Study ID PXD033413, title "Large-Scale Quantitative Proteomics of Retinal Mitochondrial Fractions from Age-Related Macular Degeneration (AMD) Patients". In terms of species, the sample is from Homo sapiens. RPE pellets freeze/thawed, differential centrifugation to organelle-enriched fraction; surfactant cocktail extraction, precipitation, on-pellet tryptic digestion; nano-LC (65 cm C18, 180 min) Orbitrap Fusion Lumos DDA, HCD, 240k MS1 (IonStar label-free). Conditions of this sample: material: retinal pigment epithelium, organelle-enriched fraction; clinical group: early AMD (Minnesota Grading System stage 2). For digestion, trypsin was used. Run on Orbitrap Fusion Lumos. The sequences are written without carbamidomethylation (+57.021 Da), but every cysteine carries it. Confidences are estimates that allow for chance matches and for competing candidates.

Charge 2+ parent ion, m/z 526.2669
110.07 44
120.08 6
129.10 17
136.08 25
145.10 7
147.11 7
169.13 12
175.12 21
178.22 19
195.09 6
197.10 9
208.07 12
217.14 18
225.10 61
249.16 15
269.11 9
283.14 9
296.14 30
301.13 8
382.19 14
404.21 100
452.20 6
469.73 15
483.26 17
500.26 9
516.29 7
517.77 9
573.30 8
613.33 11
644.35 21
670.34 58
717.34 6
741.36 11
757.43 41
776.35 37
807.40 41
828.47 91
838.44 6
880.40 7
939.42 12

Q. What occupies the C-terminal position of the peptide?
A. The residue is arginine (R).

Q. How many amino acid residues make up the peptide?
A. Length: 9 residues.

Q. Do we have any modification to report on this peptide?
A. The answer is no.

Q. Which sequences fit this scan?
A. IMHGGMIHR, 0.99

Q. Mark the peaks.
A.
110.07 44 H immonium
120.08 6 unknown
129.10 17 unknown
136.08 25 unknown
145.10 7 unknown
147.11 7 unknown
169.13 12 unknown
175.12 21 y1
178.22 19 unknown
195.09 6 unknown
197.10 9 unknown
208.07 12 unknown
217.14 18 a2
225.10 61 unknown
249.16 15 unknown
269.11 9 unknown
283.14 9 unknown
296.14 30 unknown
301.13 8 unknown
382.19 14 b3
404.21 100 y7++
452.20 6 unknown
469.73 15 y8++
483.26 17 unknown
500.26 9 unknown
516.29 7 unknown
517.77 9 unknown
573.30 8 unknown
613.33 11 y5
644.35 21 unknown
670.34 58 y6
717.34 6 unknown
741.36 11 unknown
757.43 41 unknown
776.35 37 unknown
807.40 41 y7
828.47 91 unknown
838.44 6 unknown
880.40 7 unknown
939.42 12 unknown

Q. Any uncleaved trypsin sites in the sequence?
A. No missed sites.

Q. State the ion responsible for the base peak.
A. The signal at m/z 404.21 corresponds to y7++, namely the last 7 residues (HGGMIHR), charge 2+.

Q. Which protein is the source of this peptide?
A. Peripheral plasma membrane protein CASK (CASK, O14936), residues 518 to 526.